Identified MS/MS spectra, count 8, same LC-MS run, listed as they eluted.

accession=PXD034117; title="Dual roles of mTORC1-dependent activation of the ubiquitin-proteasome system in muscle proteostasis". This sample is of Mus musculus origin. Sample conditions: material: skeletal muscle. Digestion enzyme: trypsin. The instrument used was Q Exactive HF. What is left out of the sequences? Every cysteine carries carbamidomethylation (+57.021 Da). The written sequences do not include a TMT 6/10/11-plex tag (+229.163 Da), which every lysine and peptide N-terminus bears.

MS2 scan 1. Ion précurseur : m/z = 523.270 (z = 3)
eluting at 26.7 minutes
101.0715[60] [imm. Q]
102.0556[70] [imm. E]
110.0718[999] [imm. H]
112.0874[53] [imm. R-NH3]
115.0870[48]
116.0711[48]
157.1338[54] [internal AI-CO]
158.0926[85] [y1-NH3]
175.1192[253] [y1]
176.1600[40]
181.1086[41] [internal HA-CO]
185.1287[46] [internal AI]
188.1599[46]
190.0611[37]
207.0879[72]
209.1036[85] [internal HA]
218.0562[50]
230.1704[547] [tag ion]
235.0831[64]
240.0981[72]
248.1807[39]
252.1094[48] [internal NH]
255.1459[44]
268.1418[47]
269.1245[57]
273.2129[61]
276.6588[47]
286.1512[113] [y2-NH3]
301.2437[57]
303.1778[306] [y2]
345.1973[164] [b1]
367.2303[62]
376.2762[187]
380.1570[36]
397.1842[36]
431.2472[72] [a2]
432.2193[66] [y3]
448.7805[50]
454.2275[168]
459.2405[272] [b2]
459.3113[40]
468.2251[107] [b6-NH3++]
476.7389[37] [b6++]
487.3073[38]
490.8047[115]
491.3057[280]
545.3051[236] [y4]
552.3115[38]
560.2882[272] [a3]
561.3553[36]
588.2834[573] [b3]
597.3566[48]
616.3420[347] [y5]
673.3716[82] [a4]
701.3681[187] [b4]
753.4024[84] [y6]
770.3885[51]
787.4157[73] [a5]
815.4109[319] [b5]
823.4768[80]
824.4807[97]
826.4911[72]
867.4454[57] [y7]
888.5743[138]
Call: DNELNHAIEQR
Confidence in the match: 0.90

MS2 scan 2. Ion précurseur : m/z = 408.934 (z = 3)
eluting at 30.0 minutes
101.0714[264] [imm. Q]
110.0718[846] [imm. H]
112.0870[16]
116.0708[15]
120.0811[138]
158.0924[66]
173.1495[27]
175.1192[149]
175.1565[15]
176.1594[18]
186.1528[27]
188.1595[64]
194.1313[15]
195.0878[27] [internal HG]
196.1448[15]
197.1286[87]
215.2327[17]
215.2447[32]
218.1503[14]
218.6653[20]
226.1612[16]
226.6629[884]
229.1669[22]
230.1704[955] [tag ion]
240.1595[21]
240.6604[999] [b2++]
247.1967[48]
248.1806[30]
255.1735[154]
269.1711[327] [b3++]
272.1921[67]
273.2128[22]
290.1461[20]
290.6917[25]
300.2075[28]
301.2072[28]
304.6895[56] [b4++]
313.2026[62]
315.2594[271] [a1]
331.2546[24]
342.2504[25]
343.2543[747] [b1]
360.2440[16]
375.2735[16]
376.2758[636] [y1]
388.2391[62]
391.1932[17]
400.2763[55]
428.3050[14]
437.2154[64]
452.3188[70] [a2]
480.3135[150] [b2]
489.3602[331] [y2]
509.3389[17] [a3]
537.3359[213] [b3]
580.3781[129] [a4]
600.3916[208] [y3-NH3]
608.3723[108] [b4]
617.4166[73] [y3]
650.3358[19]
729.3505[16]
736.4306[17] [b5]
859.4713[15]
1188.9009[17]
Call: LHGAQLK
Confidence in the match: 0.99

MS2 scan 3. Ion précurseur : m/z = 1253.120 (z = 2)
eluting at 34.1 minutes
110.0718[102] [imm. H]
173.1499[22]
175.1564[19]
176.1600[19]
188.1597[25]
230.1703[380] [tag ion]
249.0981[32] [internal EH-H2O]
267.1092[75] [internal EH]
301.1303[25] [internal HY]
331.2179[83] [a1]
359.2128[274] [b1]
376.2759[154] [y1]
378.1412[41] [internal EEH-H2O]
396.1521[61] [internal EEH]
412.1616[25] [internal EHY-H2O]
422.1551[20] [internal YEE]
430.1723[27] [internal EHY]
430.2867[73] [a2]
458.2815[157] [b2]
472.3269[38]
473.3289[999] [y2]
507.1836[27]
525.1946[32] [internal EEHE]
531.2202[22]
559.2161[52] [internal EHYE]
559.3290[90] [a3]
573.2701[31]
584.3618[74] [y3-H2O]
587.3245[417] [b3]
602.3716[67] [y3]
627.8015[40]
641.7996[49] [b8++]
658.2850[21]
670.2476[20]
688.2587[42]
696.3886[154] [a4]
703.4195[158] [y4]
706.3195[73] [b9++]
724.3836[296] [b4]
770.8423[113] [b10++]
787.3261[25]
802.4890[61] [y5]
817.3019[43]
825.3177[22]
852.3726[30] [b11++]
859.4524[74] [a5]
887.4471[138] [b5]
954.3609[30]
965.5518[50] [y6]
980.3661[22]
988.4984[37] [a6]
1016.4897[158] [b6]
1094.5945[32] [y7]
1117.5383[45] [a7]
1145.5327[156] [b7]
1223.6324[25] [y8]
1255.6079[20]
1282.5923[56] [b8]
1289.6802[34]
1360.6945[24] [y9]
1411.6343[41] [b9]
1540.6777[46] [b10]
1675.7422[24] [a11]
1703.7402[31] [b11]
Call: EVEHYEEHEEYVTEPK
Confidence in the match: 0.99

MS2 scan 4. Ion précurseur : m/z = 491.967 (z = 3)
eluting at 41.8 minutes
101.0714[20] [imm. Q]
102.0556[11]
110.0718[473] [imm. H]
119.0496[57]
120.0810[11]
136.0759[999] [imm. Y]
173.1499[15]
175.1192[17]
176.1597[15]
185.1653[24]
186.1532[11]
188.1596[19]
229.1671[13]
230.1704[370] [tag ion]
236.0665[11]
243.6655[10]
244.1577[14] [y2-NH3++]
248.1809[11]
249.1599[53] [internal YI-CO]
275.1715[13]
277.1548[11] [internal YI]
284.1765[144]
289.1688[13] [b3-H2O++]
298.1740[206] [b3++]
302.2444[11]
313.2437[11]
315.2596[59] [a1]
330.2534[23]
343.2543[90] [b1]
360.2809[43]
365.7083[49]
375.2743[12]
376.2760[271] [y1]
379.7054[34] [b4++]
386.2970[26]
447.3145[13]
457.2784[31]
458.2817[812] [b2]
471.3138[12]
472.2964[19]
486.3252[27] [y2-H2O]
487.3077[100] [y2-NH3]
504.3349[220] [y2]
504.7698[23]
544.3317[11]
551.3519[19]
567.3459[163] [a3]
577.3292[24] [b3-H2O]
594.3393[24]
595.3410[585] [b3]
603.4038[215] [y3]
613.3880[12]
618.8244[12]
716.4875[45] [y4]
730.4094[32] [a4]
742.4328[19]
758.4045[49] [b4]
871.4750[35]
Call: IDHYIVQK
Confidence in the match: 0.99

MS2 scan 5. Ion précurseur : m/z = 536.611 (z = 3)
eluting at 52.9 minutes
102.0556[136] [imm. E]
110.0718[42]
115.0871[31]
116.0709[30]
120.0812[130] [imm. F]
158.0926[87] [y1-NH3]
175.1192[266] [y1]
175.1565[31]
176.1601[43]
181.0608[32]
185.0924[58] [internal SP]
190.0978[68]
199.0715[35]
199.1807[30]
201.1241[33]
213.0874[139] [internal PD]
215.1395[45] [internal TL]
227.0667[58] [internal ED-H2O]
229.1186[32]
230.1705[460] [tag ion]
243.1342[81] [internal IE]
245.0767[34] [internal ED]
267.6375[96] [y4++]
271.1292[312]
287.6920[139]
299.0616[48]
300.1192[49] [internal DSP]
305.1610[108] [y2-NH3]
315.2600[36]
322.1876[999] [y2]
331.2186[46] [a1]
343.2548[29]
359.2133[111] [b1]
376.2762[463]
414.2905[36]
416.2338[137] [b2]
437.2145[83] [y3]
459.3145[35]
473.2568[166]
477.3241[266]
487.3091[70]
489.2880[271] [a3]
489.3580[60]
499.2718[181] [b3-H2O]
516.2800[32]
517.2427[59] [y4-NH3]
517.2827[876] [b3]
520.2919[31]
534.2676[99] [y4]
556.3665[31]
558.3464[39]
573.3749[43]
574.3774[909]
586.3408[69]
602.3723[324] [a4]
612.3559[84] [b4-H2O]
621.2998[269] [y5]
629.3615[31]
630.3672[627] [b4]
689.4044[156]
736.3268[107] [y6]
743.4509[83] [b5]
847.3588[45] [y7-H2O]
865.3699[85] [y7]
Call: EGTLIEDSPDFR
Confidence in the match: 0.99

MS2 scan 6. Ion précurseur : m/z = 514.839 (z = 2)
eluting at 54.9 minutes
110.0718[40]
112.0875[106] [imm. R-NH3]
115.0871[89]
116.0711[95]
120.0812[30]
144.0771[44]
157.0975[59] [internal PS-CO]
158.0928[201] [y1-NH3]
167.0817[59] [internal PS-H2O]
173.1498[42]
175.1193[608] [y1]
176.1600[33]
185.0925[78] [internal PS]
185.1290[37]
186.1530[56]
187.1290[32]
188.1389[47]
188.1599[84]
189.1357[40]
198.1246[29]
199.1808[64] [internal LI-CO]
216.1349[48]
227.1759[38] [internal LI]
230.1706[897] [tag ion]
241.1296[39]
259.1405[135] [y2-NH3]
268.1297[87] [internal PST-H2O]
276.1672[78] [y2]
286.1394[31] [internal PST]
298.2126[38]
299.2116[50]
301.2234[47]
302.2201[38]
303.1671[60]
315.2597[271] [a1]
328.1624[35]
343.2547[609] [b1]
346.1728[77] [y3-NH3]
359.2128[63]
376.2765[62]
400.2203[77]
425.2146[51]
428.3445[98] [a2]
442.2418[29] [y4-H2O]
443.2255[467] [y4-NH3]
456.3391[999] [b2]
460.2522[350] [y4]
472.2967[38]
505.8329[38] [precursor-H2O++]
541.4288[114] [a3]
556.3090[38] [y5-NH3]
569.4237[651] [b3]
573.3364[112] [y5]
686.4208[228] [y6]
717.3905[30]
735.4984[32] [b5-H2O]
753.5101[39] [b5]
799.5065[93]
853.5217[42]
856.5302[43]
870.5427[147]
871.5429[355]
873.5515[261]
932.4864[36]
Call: LLIPSTR
Confidence in the match: 0.98

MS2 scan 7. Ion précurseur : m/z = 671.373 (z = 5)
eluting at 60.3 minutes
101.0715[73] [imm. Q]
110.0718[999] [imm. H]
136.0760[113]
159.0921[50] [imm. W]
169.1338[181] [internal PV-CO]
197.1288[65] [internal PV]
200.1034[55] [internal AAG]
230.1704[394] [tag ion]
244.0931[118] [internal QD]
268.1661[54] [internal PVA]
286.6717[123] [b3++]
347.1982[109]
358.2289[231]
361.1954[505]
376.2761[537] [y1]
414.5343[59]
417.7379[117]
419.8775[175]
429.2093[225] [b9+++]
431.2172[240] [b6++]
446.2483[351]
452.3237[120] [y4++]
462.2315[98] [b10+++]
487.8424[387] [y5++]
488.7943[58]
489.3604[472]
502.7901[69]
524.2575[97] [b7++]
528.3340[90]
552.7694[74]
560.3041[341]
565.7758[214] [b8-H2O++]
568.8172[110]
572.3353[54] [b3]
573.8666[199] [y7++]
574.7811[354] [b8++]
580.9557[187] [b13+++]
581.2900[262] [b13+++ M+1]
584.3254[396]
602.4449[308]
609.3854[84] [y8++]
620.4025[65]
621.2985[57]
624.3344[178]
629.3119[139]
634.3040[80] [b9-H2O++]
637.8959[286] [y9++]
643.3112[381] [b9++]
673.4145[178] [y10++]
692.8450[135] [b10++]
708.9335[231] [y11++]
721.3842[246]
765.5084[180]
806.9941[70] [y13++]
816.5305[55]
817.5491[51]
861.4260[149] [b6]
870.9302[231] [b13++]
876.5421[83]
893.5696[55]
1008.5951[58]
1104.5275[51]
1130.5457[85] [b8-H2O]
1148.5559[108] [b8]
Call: RADSSDWTHVLQDPVAAGAGDAGLKK
Confidence in the match: 0.98
Probably mixed in: QPEHLGLDQYIIK (3+), giving 489.36 is y2; 584.33 is b3; 602.44 is y3; 721.38 is b4; 765.51 is y4; 893.57 is y5; 1008.60 is y6

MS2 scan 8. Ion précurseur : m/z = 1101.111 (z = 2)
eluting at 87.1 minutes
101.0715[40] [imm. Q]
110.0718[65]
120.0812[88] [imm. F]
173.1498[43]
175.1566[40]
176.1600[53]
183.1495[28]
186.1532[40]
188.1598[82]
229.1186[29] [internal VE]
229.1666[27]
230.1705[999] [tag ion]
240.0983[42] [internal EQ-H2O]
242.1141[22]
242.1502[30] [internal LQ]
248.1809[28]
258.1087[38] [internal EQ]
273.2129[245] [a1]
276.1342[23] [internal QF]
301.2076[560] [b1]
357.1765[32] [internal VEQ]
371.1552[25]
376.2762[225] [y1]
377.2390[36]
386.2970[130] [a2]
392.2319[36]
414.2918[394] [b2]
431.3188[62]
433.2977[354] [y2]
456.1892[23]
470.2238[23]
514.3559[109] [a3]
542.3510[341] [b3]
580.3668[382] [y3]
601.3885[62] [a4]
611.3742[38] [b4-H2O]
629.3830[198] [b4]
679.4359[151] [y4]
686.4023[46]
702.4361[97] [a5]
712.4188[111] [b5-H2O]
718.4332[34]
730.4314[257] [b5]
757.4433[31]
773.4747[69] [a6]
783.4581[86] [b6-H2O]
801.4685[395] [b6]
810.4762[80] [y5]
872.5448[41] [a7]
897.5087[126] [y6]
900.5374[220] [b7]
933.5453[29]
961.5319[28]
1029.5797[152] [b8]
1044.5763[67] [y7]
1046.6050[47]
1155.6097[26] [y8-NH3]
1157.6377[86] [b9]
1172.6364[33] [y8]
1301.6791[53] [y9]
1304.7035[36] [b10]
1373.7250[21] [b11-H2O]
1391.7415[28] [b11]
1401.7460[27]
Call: ALQSTAVEQFSMVFGK
Confidence in the match: 0.99